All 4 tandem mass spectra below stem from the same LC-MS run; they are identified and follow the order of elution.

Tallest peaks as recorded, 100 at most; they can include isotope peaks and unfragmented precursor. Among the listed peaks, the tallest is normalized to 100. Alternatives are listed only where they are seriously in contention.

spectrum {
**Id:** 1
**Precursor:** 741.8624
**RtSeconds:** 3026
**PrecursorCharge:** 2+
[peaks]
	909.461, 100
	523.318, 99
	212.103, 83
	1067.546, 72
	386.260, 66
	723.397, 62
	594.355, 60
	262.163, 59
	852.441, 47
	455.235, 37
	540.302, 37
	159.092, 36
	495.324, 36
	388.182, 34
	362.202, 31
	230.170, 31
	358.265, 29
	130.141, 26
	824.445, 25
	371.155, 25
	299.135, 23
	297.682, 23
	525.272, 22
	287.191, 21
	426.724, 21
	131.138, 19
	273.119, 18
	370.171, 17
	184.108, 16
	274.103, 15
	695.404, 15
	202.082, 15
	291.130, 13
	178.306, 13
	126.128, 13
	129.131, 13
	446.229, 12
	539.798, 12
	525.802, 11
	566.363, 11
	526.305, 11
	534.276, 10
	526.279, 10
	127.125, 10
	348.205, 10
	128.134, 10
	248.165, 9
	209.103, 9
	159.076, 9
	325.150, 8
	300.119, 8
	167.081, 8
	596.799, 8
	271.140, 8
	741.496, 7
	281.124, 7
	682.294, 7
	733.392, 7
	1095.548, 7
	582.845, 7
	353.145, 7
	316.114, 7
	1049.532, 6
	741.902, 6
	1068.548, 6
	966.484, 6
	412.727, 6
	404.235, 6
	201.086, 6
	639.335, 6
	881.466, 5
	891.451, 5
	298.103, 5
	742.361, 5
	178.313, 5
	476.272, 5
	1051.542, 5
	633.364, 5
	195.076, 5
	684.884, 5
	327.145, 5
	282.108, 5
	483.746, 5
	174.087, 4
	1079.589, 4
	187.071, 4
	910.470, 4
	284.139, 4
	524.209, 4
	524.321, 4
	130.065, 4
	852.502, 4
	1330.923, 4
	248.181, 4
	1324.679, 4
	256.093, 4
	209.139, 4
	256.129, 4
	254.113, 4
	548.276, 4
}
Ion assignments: 291.130 = y3+ +NSA | 388.182 = y4+ +P | 287.191 = b1+ +(tmt)-G | 386.260 = b2+ +V | 523.318 = b3+ +H | 594.355 = b4+ +A | 723.397 = b5+ +E | 852.441 = b6+ +E | 426.724 = b6++ | 909.461 = b7+ +G | 455.235 = b7++ | 1095.548 = b8+ +W | 548.276 = b8++ | 596.799 = b9++ +P | 159.076 = y2-H2O+ | 273.119 = y3-H2O+ | 274.103 = y3-NH3+ | 370.171 = y4-H2O+ | 371.155 = y4-NH3+ | 891.451 = b7-H2O+ | 446.229 = b7-H2O++ | 358.265 = a2+ | 495.324 = a3+ | 566.363 = a4+ | 695.404 = a5+ | 824.445 = a6+ | 881.466 = a7+ | 1067.546 = a8+ | 174.087 = int(NS-CO) | 184.108 = int(PN-CO) | 187.071 = int(EG) | 201.086 = int(AE) | 202.082 = int(NS) | 209.103 = int(HA) | 212.103 = int(PN) | 281.124 = int(PNS-H2O) | 284.139 = int(WP) | 298.103 = int(EEG-H2O) | 299.135 = int(PNS) | 316.114 = int(EEG) | 159.092 = imm W | 230.170 = tag ion | 126.128 = reporter | 127.125 = reporter | 128.134 = reporter | 129.131 = reporter | 130.141 = reporter | 131.138 = reporter | 524.321 = b3+ isotope | 910.470 = b7+ isotope | 1068.548 = a8+ isotope
Candidate: (tmt)-GVHAEEGWPNSA
ID confidence: 0.99
Other possibilities: none found

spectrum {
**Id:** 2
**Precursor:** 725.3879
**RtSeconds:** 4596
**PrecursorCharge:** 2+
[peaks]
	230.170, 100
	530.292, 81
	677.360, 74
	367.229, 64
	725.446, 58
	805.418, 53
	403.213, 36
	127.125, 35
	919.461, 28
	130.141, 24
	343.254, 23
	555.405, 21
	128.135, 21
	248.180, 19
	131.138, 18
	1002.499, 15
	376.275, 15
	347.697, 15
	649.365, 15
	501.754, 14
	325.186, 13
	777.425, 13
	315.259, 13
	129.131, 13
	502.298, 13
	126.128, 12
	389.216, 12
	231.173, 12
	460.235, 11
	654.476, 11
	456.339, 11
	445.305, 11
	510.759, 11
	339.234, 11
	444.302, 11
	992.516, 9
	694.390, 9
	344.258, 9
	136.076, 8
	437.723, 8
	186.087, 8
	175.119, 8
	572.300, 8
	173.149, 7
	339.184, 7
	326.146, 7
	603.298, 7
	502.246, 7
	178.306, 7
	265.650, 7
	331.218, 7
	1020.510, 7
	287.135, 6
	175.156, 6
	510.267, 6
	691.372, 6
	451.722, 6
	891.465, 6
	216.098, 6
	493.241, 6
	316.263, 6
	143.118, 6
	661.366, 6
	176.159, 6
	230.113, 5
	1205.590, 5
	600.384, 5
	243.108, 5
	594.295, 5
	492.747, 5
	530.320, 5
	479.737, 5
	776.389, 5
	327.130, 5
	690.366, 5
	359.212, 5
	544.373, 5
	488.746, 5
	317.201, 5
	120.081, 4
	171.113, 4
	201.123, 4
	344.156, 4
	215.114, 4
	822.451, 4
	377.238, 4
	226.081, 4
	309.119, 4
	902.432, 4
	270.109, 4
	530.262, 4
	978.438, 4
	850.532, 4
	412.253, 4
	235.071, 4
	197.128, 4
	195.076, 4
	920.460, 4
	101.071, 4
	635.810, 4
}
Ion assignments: 367.229 = b1+ +(tmt)-H | 530.292 = b2+ +Y | 677.360 = b3+ +F | 805.418 = b4+ +Q | 919.461 = b5+ +N | 460.235 = b5++ | 1020.510 = b6+ +T | 510.759 = b6++ | 1205.590 = b8+ +QG | 603.298 = b8++ | 412.253 = y4-H2O+ | 902.432 = b5-NH3+ | 451.722 = b5-NH3++ | 1002.499 = b6-H2O+ | 501.754 = b6-H2O++ | 502.246 = b6-NH3++ | 594.295 = b8-H2O++ | 339.234 = a1+ | 502.298 = a2+ | 649.365 = a3+ | 777.425 = a4+ | 891.465 = a5+ | 992.516 = a6+ | 143.118 = int(GL-CO) | 171.113 = int(GL) | 186.087 = int(QG) | 215.114 = int(QN-CO) | 216.098 = int(NT) | 230.113 = int(TQ) | 243.108 = int(QN) | 287.135 = int(TQG) | 326.146 = int(QNT-H2O) | 344.156 = int(QNT) | 101.071 = imm Q | 120.081 = imm F | 136.076 = imm Y | 230.170 = tag ion | 126.128 = reporter | 127.125 = reporter | 128.135 = reporter | 129.131 = reporter | 130.141 = reporter | 131.138 = reporter | 231.173 = tag ion isotope | 920.460 = b5+ isotope
Candidate: (tmt)-HYFQNTQGLI
ID confidence: 0.98
Other possibilities: none found

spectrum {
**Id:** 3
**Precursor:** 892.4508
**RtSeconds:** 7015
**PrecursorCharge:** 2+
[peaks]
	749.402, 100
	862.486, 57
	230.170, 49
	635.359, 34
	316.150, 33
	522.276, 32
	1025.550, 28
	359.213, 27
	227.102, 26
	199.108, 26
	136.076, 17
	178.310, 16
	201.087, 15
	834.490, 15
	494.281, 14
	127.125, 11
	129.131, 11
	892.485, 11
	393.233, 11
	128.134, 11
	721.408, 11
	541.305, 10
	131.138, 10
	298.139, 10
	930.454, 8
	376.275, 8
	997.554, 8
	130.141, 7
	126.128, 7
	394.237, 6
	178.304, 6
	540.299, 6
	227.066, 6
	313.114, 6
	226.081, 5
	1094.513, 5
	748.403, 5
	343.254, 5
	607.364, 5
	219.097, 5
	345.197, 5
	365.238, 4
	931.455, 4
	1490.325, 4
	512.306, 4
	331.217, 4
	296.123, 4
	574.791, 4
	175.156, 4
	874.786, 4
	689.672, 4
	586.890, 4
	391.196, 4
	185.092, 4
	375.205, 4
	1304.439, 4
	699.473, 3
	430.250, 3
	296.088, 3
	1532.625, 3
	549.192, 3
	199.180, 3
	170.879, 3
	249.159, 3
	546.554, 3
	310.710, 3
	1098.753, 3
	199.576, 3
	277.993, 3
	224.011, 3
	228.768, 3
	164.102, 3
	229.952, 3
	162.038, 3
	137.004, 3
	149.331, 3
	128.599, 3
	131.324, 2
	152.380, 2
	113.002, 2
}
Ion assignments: 219.097 = y2+ +EA | 316.150 = y3+ +P | 359.213 = b1+ +(tmt)-E | 522.276 = b2+ +Y | 635.359 = b3+ +L | 749.402 = b4+ +N | 862.486 = b5+ +L | 1025.550 = b6+ +Y | 201.087 = y2-H2O+ | 298.139 = y3-H2O+ | 331.217 = a1+ | 494.281 = a2+ | 607.364 = a3+ | 721.408 = a4+ | 834.490 = a5+ | 997.554 = a6+ | 185.092 = int(SP) | 199.108 = int(PE-CO) | 227.102 = int(PE) | 391.196 = int(YLN) | 136.076 = imm Y | 230.170 = tag ion | 126.128 = reporter | 127.125 = reporter | 128.134 = reporter | 129.131 = reporter | 130.141 = reporter | 131.138 = reporter
Candidate: (tmt)-EYLNLYLQDSPEA
ID confidence: 0.99
Other possibilities: none found

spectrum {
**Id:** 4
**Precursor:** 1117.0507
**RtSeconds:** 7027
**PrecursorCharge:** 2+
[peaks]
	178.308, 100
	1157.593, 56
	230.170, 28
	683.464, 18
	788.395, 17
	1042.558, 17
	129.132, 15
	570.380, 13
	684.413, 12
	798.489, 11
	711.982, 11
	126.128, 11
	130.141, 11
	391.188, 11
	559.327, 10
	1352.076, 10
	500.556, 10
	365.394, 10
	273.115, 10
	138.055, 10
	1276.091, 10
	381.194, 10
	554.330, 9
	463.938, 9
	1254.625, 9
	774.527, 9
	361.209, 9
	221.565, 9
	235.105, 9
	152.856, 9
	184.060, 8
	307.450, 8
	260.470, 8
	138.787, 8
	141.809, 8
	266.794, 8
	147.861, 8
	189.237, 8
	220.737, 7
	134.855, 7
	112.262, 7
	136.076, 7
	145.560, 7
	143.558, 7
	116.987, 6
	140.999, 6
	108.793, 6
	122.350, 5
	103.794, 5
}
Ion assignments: 361.209 = y4+ | 570.380 = b4+ | 683.464 = b5+ +I | 798.489 = b6+ +D | 1042.558 = b8+ +ED | 1157.593 = b9+ +D | 1254.625 = b10+ +P | 230.170 = tag ion | 126.128 = reporter | 129.132 = reporter | 130.141 = reporter
Candidate: (tmt)-LGLGIDEDDPTVDDTSAAVT
ID confidence: 0.90
Other possibilities: none found

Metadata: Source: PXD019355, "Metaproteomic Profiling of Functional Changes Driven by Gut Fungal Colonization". Sample source (organism): Mus musculus. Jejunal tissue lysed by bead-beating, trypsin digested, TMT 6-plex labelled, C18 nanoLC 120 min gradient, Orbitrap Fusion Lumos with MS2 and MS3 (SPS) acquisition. Experimental condition: material: jejunal tissue. Peptides were generated by digestion with trypsin. Fragmentation: HCD; instrument: Orbitrap Fusion Lumos.